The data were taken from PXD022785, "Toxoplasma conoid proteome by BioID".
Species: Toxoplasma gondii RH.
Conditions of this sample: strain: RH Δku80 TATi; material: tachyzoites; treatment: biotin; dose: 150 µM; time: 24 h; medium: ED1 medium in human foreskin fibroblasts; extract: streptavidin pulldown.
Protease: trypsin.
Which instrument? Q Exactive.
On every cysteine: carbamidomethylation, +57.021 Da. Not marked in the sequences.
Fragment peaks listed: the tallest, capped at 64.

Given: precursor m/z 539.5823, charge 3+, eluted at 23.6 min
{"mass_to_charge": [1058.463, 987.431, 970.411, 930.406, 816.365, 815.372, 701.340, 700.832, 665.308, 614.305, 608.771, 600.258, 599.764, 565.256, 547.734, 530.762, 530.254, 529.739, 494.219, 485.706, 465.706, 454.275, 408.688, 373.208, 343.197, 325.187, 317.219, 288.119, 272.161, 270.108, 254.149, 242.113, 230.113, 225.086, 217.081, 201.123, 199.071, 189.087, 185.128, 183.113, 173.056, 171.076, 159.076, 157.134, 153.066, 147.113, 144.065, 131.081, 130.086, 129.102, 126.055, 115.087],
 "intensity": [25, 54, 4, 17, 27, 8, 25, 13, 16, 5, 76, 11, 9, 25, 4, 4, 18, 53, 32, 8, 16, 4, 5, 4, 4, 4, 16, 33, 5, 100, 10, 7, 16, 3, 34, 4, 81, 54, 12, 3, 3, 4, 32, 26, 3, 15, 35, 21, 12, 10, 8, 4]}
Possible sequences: {"DTAISAAGNN[+0.9840]SCHGIK": "strong, 95%"}
Chemical formula: C64H105N21O26S; Precursor mass error: -0.6 ppm; Intensity explained: 90%; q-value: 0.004; Protein: Uncharacterized protein (BN1205_062040, V4YRN2); Taxon: Toxoplasma gondii; Measured neutral mass: 1615.725 Da; Residues whose order the peaks leave open: D1-T2, G14-I15
Peak labels: 147.113 = y1; 317.219 = y3; 454.275 = y4; 614.305 = y5; 701.340 = y6; 816.365 = y7; 408.688 = y7++; 930.406 = y8; 465.706 = y8++; 987.431 = y9; 494.219 = y9++; 1058.463 = y10; 529.739 = y10++; 565.256 = y11++; 608.771 = y12++; 665.308 = y13++; 700.832 = y14++; 217.081 = b2; 288.119 = b3; 129.102 = y1-H2O; 130.086 = y1-NH3; 970.411 = y9-NH3; 485.706 = y9-NH3++; 599.764 = y12-H2O++; 600.258 = y12-NH3++; 199.071 = b2-H2O; 270.108 = b3-H2O; 189.087 = a2; 131.081 = int(SA-CO); 157.134 = int(AI-CO); 159.076 = int(SA); 183.113 = int(IS-H2O); 185.128 = int(AI); 201.123 = int(IS); 230.113 = int(SAA); 254.149 = int(AIS-H2O); 272.161 = int(AIS); 343.197 = int(AISA); 373.208 = int(TAIS)